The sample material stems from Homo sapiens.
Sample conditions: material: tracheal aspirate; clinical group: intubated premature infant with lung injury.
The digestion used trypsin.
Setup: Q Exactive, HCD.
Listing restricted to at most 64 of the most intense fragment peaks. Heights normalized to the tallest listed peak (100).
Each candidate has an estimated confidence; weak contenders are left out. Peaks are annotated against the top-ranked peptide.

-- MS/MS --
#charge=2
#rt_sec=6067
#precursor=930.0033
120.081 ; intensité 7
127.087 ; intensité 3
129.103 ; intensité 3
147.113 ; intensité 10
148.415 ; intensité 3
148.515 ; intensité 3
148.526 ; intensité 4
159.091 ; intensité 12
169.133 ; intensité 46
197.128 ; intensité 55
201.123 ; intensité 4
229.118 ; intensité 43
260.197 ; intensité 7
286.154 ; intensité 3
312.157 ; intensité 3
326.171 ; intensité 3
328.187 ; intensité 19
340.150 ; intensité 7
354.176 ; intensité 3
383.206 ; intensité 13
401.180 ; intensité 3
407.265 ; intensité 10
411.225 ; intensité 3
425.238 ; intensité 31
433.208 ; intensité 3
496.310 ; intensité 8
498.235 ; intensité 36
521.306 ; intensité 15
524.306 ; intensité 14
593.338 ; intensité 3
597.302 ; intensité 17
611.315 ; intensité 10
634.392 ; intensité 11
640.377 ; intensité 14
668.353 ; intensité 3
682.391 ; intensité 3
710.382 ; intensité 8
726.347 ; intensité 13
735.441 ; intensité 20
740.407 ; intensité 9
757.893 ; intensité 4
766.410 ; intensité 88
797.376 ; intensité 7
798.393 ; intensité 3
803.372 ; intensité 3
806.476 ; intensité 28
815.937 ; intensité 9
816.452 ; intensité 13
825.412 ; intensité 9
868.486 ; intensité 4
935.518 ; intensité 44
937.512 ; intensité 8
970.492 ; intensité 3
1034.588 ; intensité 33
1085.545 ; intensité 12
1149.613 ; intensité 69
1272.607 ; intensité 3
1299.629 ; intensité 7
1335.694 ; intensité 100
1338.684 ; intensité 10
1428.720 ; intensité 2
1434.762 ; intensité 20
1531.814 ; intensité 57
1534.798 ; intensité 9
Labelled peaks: imm(F) (120.081), y(1)-H2O (129.103), y(1) (147.113), imm(W) (159.091), internal VP-CO (169.133), internal VP (197.128), a(2) (201.123), b(2) (229.118), y(2) (260.197), internal VW (286.154), internal DVP (312.157), b(3) (328.187), internal PVW (383.206), internal VWD (401.180), y(3) (407.265), internal DVPV (411.225), b(4) (425.238), a(5) (496.310), internal PVWD (498.235), y(4) (521.306), b(5) (524.306), internal PVWDV (597.302), y(5) (634.392), y(11)^2+ (668.353), a(6) (682.391), b(6) (710.382), internal PVWDVE (726.347), y(6) (735.441), y(13)-NH3^2+ (757.893), y(13)^2+ (766.410), y(7) (806.476), b(7) (825.412), y(8) (935.518), y(9) (1034.588), y(10) (1149.613), y(11) (1335.694), b(12) (1338.684), y(12) (1434.762), y(13) (1531.814)
Best match: LDVPVWDVEATLNFLK
ID confidence: 99%
Molecular formula: C88H135N19O25 | Calculated monoisotopic mass: 1857.9877 Da | Matched intensity: 86% | Backbone bonds with an ion: 14 of 15 | Source protein: Sulfhydryl oxidase 1 (QSOX1, O00391) | Location: 517-532 | Organism: Homo sapiens